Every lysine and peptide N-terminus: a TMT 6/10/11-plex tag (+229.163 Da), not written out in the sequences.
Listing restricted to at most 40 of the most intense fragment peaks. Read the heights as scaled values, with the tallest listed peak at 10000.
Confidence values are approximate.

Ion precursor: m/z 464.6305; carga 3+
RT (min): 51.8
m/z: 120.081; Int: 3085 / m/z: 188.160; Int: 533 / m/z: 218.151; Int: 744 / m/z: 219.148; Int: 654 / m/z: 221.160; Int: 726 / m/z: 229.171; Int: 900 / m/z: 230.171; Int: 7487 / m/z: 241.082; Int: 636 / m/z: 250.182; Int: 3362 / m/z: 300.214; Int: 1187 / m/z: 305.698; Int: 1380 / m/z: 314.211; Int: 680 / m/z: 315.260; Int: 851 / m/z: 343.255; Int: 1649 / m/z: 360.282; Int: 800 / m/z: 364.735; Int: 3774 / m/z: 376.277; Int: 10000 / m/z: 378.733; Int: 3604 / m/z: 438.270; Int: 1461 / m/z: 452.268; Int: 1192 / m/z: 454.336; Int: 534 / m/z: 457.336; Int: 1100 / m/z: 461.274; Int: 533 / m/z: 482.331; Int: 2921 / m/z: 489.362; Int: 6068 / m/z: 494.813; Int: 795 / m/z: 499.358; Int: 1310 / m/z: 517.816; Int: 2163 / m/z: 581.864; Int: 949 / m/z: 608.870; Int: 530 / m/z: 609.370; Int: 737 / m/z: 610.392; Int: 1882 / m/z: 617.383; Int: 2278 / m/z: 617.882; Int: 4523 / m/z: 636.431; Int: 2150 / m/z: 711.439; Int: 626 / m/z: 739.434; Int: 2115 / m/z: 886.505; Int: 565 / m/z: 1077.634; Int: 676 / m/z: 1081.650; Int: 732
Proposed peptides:
* LRQEFIK - 0.80
* LRQEFLK - 0.20
Measured neutral mass: 1390.870 Da
Fragment ions (top candidate): y1 +K 376.277, y2 +I 489.362, y3 +F 636.431, b1 +L 343.255, b2 +R 499.358, b2^2 250.182, b3^2 +Q 314.211, b4^2 +E 378.733, b5^2 +F 452.268, b2-NH3 482.331, b3-NH3 610.392, b3-NH3^2 305.698, b4-NH3 739.434, b5-NH3 886.505, a1 315.260, immonium F 120.081, cleaved tag 230.171

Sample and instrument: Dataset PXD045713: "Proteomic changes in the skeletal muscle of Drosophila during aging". The sample was prepared from Drosophila melanogaster. Digestion: trypsin. The instrument was Orbitrap Fusion, and the fragmentation method was HCD.